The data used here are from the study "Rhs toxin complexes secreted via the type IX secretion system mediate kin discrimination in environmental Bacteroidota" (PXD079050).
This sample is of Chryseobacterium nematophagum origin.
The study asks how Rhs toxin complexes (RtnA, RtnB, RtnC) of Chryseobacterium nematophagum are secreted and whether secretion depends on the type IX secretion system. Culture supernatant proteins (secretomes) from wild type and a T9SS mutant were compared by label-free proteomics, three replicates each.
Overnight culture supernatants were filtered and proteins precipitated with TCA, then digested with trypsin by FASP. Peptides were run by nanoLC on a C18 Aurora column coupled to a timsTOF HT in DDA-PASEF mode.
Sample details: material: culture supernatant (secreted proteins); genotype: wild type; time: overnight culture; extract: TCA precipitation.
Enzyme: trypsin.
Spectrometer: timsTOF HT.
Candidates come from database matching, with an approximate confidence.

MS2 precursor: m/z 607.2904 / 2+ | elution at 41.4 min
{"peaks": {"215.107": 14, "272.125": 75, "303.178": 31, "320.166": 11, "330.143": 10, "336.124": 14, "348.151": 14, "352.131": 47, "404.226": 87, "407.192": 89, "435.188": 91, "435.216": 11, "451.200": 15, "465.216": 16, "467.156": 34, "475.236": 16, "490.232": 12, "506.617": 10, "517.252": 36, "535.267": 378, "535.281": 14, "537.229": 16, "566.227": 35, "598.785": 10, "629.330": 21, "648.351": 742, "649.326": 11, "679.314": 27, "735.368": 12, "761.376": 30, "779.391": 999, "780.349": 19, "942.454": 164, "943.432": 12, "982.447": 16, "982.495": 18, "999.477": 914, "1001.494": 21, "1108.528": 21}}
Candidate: DVGYMLMTGAR
P(correct): 0.99
Modified residues: none
Monoisotopic mass: 1212.5631 Da
Mass error: +2.6 ppm
Explained intensity: 92%
Source protein: Gliding motility lipoprotein GldK (gldK, A0A3M7L8S6)
Position in protein: 429-439
Precursor neutral mass: 1212.566 Da
Order not fixed by the main ion series: D1-V2, G9-R11
Fragment annotation: 303.18 = y3, 404.23 = y4, 535.27 = y5, 648.35 = y6, 779.39 = y7, 942.45 = y8, 999.48 = y9, 272.13 = b3, 435.19 = b4, 566.23 = b5, 679.31 = b6, 517.25 = y5-H2O, 761.38 = y7-H2O, 982.45 = y9-NH3, 407.19 = a4, 352.13 = internal-GYM, 451.20 = internal-VGYM, 465.22 = internal-GYML